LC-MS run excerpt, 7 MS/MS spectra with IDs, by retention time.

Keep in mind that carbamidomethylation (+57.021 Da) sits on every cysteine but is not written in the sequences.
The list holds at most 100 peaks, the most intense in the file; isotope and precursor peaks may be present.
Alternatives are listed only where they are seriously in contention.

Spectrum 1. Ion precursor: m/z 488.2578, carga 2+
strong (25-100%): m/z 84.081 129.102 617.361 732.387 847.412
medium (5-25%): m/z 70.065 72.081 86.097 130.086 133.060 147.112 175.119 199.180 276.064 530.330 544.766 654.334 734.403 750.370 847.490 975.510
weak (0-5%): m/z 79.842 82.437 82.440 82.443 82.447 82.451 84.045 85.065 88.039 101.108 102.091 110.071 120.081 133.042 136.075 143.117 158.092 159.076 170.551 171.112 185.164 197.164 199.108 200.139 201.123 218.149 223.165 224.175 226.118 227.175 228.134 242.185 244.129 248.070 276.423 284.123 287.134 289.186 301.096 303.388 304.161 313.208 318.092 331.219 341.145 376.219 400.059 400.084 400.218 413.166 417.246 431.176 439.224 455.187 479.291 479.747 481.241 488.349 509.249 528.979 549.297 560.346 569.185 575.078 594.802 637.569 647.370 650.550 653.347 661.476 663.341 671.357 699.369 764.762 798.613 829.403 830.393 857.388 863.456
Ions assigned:
y1 175.119
y2 304.161
y3 417.246
y4 530.330
y5 617.361
y6 732.387
y7 847.412
b2 244.129
y1-NH3 158.092
y2-NH3 287.134
y3-NH3 400.218
y7-H2O 829.403
y7-NH3 830.393
b2-H2O 226.118
b3-H2O 341.145
a1 101.108
p-NH3++ 479.747
p 975.510
int(DDS) 318.092
int(DDSI) 431.176
E-H2O immonium 84.045
K-NH3 immonium 84.081
L/I immonium 86.097
D immonium 88.039
Top candidate: KDDSILER
Probability correct: 99%
Other possibilities: nothing close
Intensity explained: 52%
Cleavages seen: 7 of 7
Organism: Schistosoma mansoni
Another precursor seems to contribute: KLSSALSAAK/2 at m/z 488.29, with y1 147.112, y2 218.149, b2 242.185, y3 289.186, y4 376.219, y7 647.370, y8 734.403, y9 847.490

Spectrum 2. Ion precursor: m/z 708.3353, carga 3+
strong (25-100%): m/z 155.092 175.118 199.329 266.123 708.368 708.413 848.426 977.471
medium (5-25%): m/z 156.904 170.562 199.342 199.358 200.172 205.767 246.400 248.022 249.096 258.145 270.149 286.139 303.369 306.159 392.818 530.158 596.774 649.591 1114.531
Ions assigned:
y1 175.118
y2 306.159
y7 848.426
y8 977.471
y9 1114.531
b2 266.123
b2-NH3 249.096
Top candidate: HQLEAQSNTHEATIQEMR
Probability correct: 90%
Other possibilities: nothing close
Intensity explained: 41%
Cleavages seen: 6 of 17

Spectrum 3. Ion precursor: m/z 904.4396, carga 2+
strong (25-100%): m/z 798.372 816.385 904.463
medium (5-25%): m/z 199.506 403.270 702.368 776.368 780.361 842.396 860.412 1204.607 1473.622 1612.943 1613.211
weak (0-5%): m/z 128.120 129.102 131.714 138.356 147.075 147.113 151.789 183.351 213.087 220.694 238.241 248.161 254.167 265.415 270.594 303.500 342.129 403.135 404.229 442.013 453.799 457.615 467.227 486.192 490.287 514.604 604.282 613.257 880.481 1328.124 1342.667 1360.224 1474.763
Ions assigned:
y1 147.113
y2 248.161
y4 490.287
y6 702.368
y11 1204.607
b4 467.227
b5 604.282
y1-H2O 129.102
Top candidate: TLDHHSSLSQPDELTK
Probability correct: 90%
Other possibilities: nothing close
Intensity explained: 10%
Cleavages seen: 6 of 15

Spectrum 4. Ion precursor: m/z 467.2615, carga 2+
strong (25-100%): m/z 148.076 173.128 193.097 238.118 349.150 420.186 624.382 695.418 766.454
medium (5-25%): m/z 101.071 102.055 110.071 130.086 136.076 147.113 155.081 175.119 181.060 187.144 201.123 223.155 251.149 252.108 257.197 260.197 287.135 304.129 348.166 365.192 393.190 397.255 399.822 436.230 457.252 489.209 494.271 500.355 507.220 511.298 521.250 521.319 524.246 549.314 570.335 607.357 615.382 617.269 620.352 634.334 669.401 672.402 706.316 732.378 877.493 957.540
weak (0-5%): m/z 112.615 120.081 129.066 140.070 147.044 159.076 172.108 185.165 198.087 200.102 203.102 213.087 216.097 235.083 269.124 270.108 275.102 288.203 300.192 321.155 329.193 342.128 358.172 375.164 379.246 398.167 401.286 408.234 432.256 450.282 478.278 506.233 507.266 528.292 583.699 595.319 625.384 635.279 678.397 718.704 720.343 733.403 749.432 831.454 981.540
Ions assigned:
y1 175.119
y3 393.190
y4 521.250
y5 634.334
y6 733.403
b2 201.123
b3 300.192
y3-CH4SO 329.193
y4-CH4SO 457.252
y5-CH4SO 570.335
y6-CH4SO 669.401
a2 173.128
Q immonium 101.071
Top candidate: SLVIQAM[Oxidation]R
Probability correct: 90%
Other possibilities: nothing close
Intensity explained: 16%
Cleavages seen: 5 of 7
Organism: Schistosoma mansoni
Another precursor seems to contribute: NM[Oxidation]GDVILR/2 at m/z 467.24, with y2 288.203, y3 401.286, y4 500.355, y5 615.382, y6 672.402

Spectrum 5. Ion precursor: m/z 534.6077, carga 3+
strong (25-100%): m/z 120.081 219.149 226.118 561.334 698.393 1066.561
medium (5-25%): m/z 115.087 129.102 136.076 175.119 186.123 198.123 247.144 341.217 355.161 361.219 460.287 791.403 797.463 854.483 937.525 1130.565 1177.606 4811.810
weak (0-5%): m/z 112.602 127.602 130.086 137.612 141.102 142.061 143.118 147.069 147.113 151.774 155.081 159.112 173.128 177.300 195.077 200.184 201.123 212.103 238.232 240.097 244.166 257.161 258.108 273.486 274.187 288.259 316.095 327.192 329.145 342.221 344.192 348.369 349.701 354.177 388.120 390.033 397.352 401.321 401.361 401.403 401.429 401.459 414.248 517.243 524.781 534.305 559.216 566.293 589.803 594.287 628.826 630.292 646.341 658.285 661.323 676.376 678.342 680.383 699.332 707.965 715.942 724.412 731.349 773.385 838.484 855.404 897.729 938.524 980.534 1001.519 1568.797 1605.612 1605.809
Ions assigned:
y1 175.119
y2 274.187
y3 361.219
y4 460.287
y5 561.334
y6 698.393
y6++ 349.701
y7 797.463
y8 854.483
y9 1001.519
y10 1130.565
y12++ 678.342
b2 247.144
y2-NH3 257.161
y6-H2O 680.383
y9-CH4SO 937.525
y10-CH4SO 1066.561
y12-CH4SO++ 646.341
b11-CH4SO 1177.606
a2 219.149
int(TV-CO) 173.128
int(PQ-CO) 198.123
int(TV) 201.123
int(PQ) 226.118
int(QE-H2O) 240.097
int(QE) 258.108
int(PQE) 355.161
int(PQEM[Oxidation]G) 559.216
int(PQEM[Oxidation]GV) 658.285
F immonium 120.081
y9-CH4SO isotope 938.524
Top candidate: FVPQEM[Oxidation]GVHTVSVR
Probability correct: 99%
Other possibilities: nothing close
Intensity explained: 73%
Cleavages seen: 11 of 13

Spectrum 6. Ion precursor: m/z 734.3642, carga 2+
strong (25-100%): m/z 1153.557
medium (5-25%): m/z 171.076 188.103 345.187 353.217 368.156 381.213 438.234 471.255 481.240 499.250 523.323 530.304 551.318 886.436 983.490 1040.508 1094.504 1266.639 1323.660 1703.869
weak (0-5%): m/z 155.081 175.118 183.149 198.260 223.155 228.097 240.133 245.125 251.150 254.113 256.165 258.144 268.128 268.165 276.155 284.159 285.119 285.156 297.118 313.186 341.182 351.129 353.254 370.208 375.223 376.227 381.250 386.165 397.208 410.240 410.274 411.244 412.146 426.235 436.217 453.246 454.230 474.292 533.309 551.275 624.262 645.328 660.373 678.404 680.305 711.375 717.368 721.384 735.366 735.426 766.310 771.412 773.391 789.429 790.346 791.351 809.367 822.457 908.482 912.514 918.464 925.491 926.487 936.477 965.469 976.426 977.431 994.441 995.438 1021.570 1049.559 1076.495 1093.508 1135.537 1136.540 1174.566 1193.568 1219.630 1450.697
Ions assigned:
y2 276.155
y3 375.223
y4 474.292
y5 660.373
y7 925.491
b6 680.305
b8 994.441
b9 1093.508
y2-H2O 258.144
y6-NH3 771.412
b3-H2O 297.118
b4-H2O 412.146
b7-H2O 790.346
b8-H2O 976.426
b9-NH3 1076.495
b10-H2O 1174.566
y3 isotope 376.227
b7-H2O isotope 791.351
Top candidate: EANDLHQWVVEK
Probability correct: 90%
Other possibilities: nothing close
Intensity explained: 7%
Cleavages seen: 6 of 11
Organism: Schistosoma mansoni

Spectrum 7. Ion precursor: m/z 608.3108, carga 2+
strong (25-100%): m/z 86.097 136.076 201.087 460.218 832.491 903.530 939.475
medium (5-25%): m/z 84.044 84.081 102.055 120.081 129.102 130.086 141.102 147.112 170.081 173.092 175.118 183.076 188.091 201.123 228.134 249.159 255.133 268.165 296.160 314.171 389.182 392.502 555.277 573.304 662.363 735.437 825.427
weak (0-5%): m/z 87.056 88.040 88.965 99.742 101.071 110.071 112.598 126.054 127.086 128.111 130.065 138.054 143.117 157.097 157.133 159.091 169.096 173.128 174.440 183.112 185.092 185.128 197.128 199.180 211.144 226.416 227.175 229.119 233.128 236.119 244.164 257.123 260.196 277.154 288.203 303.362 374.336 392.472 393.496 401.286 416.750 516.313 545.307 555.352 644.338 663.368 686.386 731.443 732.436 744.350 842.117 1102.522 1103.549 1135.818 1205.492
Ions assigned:
y1 175.118
y2 288.203
y3 401.286
y5 662.363
y6 825.427
y7 939.475
b2 277.154
a2 249.159
L/I immonium 86.097
N immonium 87.056
Y immonium 136.076
y5 isotope 663.368
Top candidate: LYNYTCILR
Probability correct: 99%
Other possibilities: nothing close
Intensity explained: 30%
Cleavages seen: 6 of 8
Another precursor seems to contribute: EAIAPYQAILK/2 at m/z 608.85, with y1 147.112, b2 201.087, y2 260.196, b3 314.171, y6 735.437, y7 832.491, y8 903.530

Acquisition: The sample was sourced from Schistosoma mansoni. Conditions of this sample: material: esophageal fragment of adult worm; time: adult, 45 days after mouse infection. The proteins underwent trypsin digestion. Note that the instrument was Q Exactive HF.